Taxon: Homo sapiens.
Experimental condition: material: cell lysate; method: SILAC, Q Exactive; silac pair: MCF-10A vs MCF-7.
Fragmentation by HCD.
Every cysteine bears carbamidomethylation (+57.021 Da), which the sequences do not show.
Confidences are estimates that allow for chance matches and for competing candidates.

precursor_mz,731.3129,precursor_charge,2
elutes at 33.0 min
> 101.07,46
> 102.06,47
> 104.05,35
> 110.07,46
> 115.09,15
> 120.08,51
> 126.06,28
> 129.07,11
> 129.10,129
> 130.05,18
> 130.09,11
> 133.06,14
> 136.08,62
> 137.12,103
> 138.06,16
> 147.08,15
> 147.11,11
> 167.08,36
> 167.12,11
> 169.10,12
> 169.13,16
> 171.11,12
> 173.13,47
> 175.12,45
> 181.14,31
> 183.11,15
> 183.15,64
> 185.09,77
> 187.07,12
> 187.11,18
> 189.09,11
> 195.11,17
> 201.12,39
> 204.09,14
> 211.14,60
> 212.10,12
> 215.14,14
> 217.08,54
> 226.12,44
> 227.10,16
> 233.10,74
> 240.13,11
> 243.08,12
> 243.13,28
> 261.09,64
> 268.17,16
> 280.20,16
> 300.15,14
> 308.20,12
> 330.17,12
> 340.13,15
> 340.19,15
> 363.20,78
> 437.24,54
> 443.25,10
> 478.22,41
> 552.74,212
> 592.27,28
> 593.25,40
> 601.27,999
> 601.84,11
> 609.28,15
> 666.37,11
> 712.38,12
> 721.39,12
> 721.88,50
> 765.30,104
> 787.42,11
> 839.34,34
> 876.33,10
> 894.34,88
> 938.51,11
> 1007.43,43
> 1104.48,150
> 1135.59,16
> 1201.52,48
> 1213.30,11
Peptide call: EMPPLEGDDDTSR (near certain, 99%)
Formula: C58H92N16O26S | Calculated mass: 1460.6089 Da | Error: +1.6 ppm | Explained intensity: 67% | Measured neutral mass: 1460.611 Da | Residues the ladder does not order: E1-M2, G7-D8, T11-S12
Peak assignments: a1 (102.06), immonium M (104.05), PP-CO internal (167.12), y1 (175.12), PL-CO internal (183.15), EG internal (187.07), TS internal (189.09), PP internal (195.11), PL internal (211.14), LE-CO internal (215.14), DT internal (217.08), a2 (233.10), b2-H2O (243.08), LE internal (243.13), b2 (261.09), LEG internal (300.15), PPL internal (308.20), b3-H2O (340.13), y3 (363.20), PPLE internal (437.24), y4 (478.22), y10++ (552.74), y11-H2O++ (592.27), y5 (593.25), y11++ (601.27), y7 (765.30), y8-H2O (876.33), y8 (894.34), y9 (1007.43), y10 (1104.48), y11 (1201.52)